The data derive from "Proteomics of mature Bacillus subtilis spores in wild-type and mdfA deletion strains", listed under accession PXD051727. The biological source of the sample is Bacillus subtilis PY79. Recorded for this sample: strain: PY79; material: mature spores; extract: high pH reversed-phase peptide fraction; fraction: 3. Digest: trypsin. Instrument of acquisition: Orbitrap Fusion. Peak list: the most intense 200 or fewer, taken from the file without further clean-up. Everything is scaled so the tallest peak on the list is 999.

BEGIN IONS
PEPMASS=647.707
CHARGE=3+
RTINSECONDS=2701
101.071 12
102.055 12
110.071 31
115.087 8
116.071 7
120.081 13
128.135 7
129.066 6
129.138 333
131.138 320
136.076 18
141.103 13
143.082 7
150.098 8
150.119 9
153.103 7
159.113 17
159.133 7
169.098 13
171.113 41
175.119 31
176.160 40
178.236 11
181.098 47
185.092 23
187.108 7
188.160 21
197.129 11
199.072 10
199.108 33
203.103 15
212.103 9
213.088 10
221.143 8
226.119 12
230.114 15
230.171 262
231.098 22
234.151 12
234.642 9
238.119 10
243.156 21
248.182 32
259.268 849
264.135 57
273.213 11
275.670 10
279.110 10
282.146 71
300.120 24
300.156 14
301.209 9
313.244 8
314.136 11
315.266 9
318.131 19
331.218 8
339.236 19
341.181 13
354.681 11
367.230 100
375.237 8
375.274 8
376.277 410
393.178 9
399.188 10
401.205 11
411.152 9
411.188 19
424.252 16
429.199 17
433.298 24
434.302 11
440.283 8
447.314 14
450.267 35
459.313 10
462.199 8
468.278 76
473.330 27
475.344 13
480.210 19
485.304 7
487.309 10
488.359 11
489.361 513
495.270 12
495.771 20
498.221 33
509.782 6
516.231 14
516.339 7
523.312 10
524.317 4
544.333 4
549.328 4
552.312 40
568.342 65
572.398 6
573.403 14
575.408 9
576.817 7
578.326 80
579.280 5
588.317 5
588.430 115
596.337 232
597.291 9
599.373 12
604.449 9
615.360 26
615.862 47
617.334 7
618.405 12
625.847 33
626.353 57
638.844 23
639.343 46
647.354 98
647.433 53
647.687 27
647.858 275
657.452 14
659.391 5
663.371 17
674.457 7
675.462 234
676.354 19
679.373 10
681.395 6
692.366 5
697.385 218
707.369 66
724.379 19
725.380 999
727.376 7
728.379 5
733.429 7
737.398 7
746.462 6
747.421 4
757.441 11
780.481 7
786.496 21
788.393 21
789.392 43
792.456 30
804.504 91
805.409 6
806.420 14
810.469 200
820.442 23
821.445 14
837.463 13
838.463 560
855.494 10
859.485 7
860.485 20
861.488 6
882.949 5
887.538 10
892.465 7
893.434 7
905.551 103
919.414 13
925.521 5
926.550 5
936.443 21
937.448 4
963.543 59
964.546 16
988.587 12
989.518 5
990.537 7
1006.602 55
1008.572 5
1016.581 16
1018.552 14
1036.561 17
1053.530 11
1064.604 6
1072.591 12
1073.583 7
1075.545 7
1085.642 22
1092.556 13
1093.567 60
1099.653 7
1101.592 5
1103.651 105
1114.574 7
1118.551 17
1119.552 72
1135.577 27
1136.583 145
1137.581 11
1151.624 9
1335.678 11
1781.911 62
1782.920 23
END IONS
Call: [+229.1629]-HTQEIPTTESVIK[+229.1629] (50%); else [+229.1629]-HTQELPTTESVIK[+229.1629] (50%)
Neutral mass: 1940.099 Da
Fragment ions, assuming the first: Q immonium 101.07, E immonium 102.06, H immonium 110.07, tag reporter 128.14, tag reporter 129.14, tag reporter 131.14, SV-CO internal 159.11, SV-H2O internal 169.10, PT-CO internal 171.11, PT-H2O internal 181.10, TT-H2O internal 185.09, SV internal 187.11, PT internal 199.11, TT internal 203.10, TQ-H2O internal 212.10, TE-H2O internal 213.09, TQ internal 230.11, intact tag 230.17, TE internal 231.10, b2++ 234.64, PTT-H2O internal 282.15, TES-H2O internal 300.12, PTT internal 300.16, TES internal 318.13, a1 339.24, b4-NH3++ 354.68, b1 367.23, y1 376.28, PTTE internal 429.20, a2 440.28, b2-H2O 450.27, b2 468.28, y2 489.36, b7-H2O++ 509.78, PTTES internal 516.23, a3 568.34, b3-H2O 578.33, y3 588.43, b3 596.34, y4-H2O 657.45, y4 675.46, a4 697.39, b4-H2O 707.37, b4 725.38, y5-H2O 786.50, y5 804.50, a5 810.47, b5 838.46, y6-H2O 887.54, y6 905.55, y7-H2O 988.59, y7 1006.60, a7 1008.57, b7-H2O 1018.55, b7 1036.56, y8-H2O 1085.64, y8 1103.65, b10-H2O 1335.68